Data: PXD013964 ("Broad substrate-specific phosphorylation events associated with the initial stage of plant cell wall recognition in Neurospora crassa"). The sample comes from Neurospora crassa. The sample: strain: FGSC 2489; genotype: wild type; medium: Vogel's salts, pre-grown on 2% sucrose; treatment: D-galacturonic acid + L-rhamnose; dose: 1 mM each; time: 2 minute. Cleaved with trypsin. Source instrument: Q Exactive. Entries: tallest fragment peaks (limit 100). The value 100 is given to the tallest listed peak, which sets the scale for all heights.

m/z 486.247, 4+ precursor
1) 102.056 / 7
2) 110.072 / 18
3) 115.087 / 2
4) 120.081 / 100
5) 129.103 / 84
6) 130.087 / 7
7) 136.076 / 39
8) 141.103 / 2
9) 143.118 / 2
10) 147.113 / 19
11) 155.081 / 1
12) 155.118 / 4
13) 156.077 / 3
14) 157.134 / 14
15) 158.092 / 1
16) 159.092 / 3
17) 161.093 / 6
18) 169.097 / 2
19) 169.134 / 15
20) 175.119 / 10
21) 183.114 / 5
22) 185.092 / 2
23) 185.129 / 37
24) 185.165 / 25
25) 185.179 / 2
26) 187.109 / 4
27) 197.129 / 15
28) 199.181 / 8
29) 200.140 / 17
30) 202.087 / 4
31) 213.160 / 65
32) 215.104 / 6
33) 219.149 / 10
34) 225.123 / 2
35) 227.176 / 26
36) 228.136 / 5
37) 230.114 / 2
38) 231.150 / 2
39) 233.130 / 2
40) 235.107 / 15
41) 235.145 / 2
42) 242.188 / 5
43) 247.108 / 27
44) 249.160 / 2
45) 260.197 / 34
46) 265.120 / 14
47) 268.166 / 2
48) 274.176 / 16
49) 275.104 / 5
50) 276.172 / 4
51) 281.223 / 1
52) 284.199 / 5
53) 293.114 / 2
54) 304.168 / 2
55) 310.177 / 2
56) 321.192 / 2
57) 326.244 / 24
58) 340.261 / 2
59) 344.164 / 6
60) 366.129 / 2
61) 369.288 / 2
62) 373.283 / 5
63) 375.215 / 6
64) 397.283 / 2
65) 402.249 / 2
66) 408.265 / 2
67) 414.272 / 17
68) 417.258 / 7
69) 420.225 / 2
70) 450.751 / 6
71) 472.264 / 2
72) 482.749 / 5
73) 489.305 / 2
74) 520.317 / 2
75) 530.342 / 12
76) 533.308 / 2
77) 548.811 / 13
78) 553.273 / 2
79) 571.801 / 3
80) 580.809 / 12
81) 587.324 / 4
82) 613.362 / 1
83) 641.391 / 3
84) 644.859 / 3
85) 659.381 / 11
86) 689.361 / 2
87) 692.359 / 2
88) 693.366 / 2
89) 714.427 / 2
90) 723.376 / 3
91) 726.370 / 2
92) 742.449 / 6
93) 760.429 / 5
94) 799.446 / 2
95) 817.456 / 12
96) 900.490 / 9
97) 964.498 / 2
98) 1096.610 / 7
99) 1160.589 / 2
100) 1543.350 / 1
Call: EYVDFKPVM(+15.99)GTELNRK [high, 99%]
Modifications: oxidation on M9 | Molecular formula: C86H136N22O27S | Calculated monoisotopic mass: 1940.9666 Da | From protein: 4-amino-5-hydroxymethyl-2-methylpyrimidine phosphate synthase (nmt-1, A7UXC1) | Position in protein: 241-256 | Organism: Neurospora crassa | Residues whose order the peaks leave open: E1-Y2, V3-F5, P7-V8, N14-R15
Ions assigned: 120.081 [immonium F] | 129.103 [y1-H2O] | 136.076 [immonium Y] | 147.113 [y1] | 265.120 [a2] | 548.811 [y10-CH4SO 2+] | 580.809 [y10 2+] | 530.342 [y4] | 817.456 [y7] | 659.381 [y5] | 900.490 [y8-CH4SO] | 102.056 [a1] | 130.087 [y1-NH3] | 417.258 [y3] | 1096.610 [y10-CH4SO] | 450.751 [y8-CH4SO 2+] | 344.164 [PVM(+15.99) internal] | 760.429 [y6] | 482.749 [y8 2+] | 275.104 [b2-H2O] | 644.859 [y11 2+] | 571.801 [y10-H2O 2+] | 321.192 [y5-H2O 2+] | 964.498 [y8] | 293.114 [b2] | 799.446 [y7-H2O]